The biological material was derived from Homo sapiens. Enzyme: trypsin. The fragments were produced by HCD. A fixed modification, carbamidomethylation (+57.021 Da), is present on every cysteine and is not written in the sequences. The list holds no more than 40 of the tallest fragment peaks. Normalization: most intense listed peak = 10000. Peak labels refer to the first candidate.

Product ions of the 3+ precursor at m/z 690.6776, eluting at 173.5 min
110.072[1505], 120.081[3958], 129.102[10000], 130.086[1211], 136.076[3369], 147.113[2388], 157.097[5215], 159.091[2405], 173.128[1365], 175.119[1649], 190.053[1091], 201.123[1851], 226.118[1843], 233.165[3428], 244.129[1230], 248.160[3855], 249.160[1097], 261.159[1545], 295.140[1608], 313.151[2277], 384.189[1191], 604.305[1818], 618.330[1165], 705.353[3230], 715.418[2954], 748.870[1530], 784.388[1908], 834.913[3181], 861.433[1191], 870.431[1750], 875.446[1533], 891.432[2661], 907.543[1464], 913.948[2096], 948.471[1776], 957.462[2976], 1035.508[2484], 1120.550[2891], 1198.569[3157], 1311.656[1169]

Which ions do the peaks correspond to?
129.10 (a1), 130.09 (y1-NH3), 136.08 (Imm-Y), 147.11 (y1), 157.10 (b1), 226.12 (b2-H2O), 244.13 (b2), 248.16 (y2), 313.15 (b3-H2O), 384.19 (b4-H2O), 748.87 (y13++), 784.39 (y14++), 834.91 (y15++), 870.43 (y16++), 913.95 (y17++), 948.47 (y8), 957.46 (y18++), 1035.51 (b10), 1198.57 (y10), 1311.66 (y11)

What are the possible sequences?
1. [Carbamyl]-LSSATANALYSSNLRDDTK (secure, 99%)

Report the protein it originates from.
Protein FAM83H (FAM83H, Q6ZRV2), residues 1023 to 1041.

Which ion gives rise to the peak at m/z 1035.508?
m/z 1035.508: b10, the first 10 residues (LSSATANALY), charge 1+.